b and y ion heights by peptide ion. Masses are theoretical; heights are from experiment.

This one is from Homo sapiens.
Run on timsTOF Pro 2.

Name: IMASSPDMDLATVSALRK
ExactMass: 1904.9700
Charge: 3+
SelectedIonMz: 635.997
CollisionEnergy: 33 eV
mz_values: [245.132, 303.214, 387.745, 423.264, 487.335, 574.367, 602.840, 673.436, 708.879, 752.395, 774.483, 795.911, 831.430, 845.520, 896.950, 958.604, 1061.464, 1073.631, 1204.672, 1319.699, 1416.752, 1503.784]
intensity_values: [20, 11, 41, 55, 34, 45, 11, 40, 36, 42, 100, 28, 74, 73, 9, 10, 31, 23, 29, 12, 9, 10]
ion: ["b2", "y2", "y7++", "y8++", "y4", "y5", "y11++", "y6", "y13++", "y14++", "y7", "y15++", "y16++", "y8", "y17++", "y9", "b10", "y10", "y11", "y12", "y13", "y14"]

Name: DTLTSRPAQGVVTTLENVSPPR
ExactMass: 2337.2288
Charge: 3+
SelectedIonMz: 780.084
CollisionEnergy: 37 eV
mz_values: [369.224, 456.251, 456.257, 613.330, 669.368, 842.437, 1005.042, 1027.517, 1113.590, 1126.585, 1225.654]
intensity_values: [51, 77, 83, 58, 55, 15, 62, 85, 46, 100, 17]
ion: ["y3", "y8++", "y4", "b12++", "y6", "b8", "y19++", "b10", "y10", "b11", "b12"]

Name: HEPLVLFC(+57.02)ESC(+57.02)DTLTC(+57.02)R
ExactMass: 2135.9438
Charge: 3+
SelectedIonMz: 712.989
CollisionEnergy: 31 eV
mz_values: [267.109, 335.150, 418.737, 436.197, 463.197, 477.246, 506.713, 549.281, 576.314, 650.329, 689.398, 765.356, 794.842, 836.466, 925.387, 996.497, 1012.419, 1125.540, 1141.461, 1301.492]
intensity_values: [51, 86, 53, 40, 21, 16, 48, 100, 79, 58, 66, 29, 39, 23, 72, 22, 30, 12, 48, 35]
ion: ["b2", "y2", "b7++", "y3", "y7++", "b4", "y8++", "y4", "b5", "y5", "b6", "y6", "b13++", "b7", "y7", "b8", "y8", "b9", "y9", "y10"]

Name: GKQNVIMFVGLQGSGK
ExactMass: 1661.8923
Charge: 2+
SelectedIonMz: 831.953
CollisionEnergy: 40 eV
mz_values: [186.124, 291.166, 314.182, 348.188, 428.225, 476.246, 527.294, 589.330, 640.378, 646.352, 745.420, 771.418, 892.489, 918.487, 1017.555, 1023.529, 1136.613, 1235.682, 1315.719, 1349.725, 1372.741, 1477.783, 1516.794]
intensity_values: [27, 50, 24, 55, 70, 48, 64, 12, 56, 55, 85, 10, 100, 70, 27, 65, 60, 38, 27, 35, 10, 11, 10]
ion: ["b2", "y3", "b3", "y4", "b4", "y5", "b5", "y6", "b6", "y7", "y8", "b7", "y9", "b8", "b9", "y10", "y11", "y12", "b12", "y13", "b13", "y14", "b15"]